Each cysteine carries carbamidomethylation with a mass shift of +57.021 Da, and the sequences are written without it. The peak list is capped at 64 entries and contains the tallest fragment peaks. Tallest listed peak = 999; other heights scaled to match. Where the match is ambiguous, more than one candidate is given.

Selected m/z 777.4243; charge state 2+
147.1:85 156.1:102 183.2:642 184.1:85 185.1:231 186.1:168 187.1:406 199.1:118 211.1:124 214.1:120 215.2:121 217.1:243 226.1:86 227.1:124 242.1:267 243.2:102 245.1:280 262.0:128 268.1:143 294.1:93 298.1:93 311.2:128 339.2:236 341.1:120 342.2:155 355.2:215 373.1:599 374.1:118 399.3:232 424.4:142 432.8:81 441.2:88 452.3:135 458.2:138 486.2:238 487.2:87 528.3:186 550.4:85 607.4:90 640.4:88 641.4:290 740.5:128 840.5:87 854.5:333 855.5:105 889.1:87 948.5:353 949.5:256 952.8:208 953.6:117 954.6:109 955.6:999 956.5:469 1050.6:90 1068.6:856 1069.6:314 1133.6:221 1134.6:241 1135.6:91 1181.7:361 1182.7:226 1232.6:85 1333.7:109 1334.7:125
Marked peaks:
185.1  y1 +R[Label:13C(6)15N(4)]
298.1  y2 +L
399.3  y3 +T
528.3  y4 +E
641.4  y5 +L
740.5  y6 +V
854.5  y7 +N
955.6  y8 +T
1068.6  y9 +L
1181.7  y10 +L
245.1  b2 +DE
373.1  b3 +Q
486.2  b4 +L
1050.6  y9-H2O
227.1  b2-H2O
355.2  b3-H2O
217.1  a2
458.2  a4
374.1  b3 M+1
487.2  b4 M+1
855.5  y7 M+1
956.5  y8 M+1
1069.6  y9 M+1
1182.7  y10 M+1
Ranked matches:
1) DEQLLTNVLETLR[Label:13C(6)15N(4)], 99%
Modified residues: a heavy SILAC label on R13
Calculated monoisotopic mass: 1552.8336 Da
Precursor error: +0.3 ppm
Matched intensity: 53%
From protein: Cleavage and polyadenylation specificity factor subunit 2 (CPSF2, Q9P2I0)
Position in protein: 216-228
Observed mass: 1552.834 Da
Order not fixed by the main ion series: D1-E2

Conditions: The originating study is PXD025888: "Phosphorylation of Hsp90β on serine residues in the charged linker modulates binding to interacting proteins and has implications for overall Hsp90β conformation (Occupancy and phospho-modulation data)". Species: Homo sapiens. What were the spectra measured on? Orbitrap Fusion. Fragment masses are of low resolution, good to about 0.5 m/z.